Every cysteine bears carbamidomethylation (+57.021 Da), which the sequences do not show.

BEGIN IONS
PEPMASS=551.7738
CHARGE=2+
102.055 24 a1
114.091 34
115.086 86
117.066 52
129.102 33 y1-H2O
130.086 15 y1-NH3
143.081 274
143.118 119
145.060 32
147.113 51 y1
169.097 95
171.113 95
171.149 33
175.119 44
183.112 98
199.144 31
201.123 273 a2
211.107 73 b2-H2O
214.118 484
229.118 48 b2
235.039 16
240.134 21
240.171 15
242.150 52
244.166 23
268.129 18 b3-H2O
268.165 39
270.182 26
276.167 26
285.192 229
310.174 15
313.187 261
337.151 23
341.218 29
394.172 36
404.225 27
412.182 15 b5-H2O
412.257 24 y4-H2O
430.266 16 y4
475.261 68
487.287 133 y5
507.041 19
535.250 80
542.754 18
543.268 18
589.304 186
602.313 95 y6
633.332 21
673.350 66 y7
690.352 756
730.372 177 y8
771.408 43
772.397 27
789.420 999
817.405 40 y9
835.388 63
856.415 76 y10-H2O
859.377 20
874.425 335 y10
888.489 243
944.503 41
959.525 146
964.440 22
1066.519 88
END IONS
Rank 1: EVGSGADGPSVK [confident, 99%]
Monoisotopic mass: 1101.5302 Da | Backbone bonds with an ion: 8 of 11 | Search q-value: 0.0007

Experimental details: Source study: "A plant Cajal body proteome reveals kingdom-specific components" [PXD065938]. The sample was prepared from Nicotiana benthamiana. Sample details: material: leaf nuclear fractions and isolated Cajal bodies; extract: fluorescence-activated sorted nuclei and particles, crosslink reversed; method: label-free, Orbitrap Exploris 480, top20 HCD; pooled peak list. Proteins were digested with trypsin. The software merged each recognised isotope cluster into one peak at charge 1.